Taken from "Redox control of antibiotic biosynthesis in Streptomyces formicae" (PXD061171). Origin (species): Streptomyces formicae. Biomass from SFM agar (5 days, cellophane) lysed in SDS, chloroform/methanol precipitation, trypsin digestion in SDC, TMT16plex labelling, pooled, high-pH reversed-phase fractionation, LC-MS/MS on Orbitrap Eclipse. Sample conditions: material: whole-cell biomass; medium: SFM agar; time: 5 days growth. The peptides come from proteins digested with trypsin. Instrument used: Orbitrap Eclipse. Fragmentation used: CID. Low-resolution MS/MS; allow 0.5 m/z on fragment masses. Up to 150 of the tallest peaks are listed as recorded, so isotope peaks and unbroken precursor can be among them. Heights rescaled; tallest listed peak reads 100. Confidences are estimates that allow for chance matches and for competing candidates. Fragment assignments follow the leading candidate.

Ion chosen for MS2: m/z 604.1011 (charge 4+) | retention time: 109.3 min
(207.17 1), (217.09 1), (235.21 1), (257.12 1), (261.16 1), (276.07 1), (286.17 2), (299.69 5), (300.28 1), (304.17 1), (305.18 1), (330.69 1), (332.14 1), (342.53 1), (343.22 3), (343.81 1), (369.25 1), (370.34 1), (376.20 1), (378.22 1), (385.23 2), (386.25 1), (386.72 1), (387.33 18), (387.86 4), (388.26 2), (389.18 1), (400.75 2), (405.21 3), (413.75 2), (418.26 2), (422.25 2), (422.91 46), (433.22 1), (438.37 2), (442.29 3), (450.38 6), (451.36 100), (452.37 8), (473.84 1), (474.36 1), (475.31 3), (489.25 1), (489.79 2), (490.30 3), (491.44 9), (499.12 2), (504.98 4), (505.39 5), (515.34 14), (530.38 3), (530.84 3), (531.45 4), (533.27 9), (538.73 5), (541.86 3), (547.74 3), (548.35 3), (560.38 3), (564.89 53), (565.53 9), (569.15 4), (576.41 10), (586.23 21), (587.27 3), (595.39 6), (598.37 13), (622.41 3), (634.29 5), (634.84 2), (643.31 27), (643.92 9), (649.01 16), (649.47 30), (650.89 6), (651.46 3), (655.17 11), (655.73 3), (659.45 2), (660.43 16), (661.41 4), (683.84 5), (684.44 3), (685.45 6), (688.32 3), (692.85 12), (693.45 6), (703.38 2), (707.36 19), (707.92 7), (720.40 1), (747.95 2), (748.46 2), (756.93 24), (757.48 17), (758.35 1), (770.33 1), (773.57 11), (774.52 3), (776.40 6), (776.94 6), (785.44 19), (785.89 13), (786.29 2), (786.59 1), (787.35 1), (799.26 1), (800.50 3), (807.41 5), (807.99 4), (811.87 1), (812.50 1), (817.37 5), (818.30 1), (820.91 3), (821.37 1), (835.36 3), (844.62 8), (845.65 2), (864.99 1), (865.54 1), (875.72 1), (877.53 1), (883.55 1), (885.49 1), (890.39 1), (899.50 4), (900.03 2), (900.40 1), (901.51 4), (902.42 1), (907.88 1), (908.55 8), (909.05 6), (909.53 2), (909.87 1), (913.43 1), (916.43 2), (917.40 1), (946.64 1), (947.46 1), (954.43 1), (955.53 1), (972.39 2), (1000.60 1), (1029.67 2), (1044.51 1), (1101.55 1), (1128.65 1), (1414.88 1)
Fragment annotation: 451.36 -> y1 +K[TMTpro], 598.37 -> y2 +F, 685.45 -> y3 +S, 800.50 -> y4 +D, 586.23 -> y8^2, 643.31 -> y9^2 +D, 692.85 -> y10^2 +V, 785.44 -> y12^2 +GQ, 820.91 -> y13^2 +A, 531.45 -> b2 +[TMTpro]-LI, 660.43 -> b3 +E, 773.57 -> b4 +L, 387.33 -> b4^2, 844.62 -> b5 +A, 422.91 -> b5^2, 515.34 -> b7^2 +GQ, 564.89 -> b8^2 +V, 622.41 -> b9^2 +D, 650.89 -> b10^2 +G, 707.36 -> b11^2 +L, 908.55 -> b15^2, 756.93 -> y11^2 or b12^2, 452.37 -> y1 M+1, 661.41 -> b3 M+1, 774.52 -> b4 M+1, 845.65 -> b5 M+1
First choice: [TMTpro]-LIELAGQVDGLVTDSFK[TMTpro] (0.99)
PTMs: a TMTpro tag on the N-terminus and a TMTpro tag on K17 | Elemental formula: C97[13C]14H183N21[15N]4O33 | Calculated mass: 2412.3761 Da | Precursor mass error: -0.3 ppm | Share of listed intensity explained: 54% | Cleavages seen: 13 of 16 | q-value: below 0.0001 | Source protein: Putative membrane protein (KY5_2011c, A0A291Q5N9) | Protein positions: 185-201 | Protein's organism: Streptomyces formicae | Measured neutral mass: 2412.375 Da | Stretches of unproven order: L1-I2, G6-Q7, V12-T13